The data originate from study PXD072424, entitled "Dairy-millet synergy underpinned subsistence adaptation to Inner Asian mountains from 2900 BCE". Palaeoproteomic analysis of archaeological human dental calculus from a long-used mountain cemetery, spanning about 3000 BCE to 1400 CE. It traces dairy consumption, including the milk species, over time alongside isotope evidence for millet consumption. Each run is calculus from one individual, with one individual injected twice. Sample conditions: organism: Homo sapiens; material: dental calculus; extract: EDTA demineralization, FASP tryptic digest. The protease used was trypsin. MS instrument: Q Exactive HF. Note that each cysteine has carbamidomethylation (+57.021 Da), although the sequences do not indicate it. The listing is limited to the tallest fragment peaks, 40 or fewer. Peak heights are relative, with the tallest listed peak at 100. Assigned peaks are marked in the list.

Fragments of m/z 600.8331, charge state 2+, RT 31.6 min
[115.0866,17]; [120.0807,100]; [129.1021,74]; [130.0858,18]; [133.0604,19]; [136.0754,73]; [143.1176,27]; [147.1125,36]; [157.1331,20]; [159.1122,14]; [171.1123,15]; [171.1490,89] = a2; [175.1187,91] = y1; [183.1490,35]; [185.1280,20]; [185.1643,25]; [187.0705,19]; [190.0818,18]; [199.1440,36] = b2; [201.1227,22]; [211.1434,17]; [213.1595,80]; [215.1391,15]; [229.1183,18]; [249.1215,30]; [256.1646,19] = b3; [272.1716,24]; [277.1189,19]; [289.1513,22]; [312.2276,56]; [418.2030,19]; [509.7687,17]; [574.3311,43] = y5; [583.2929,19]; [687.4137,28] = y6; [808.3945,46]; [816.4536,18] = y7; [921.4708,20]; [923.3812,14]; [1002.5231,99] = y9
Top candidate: VVGEEIGTLQR
How sure: 0.99
Mass error: +0.5 ppm
Share of listed intensity explained: 30%
Bond coverage: 6 of 10
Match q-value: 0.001
Residues whose order the peaks leave open: G7-Q10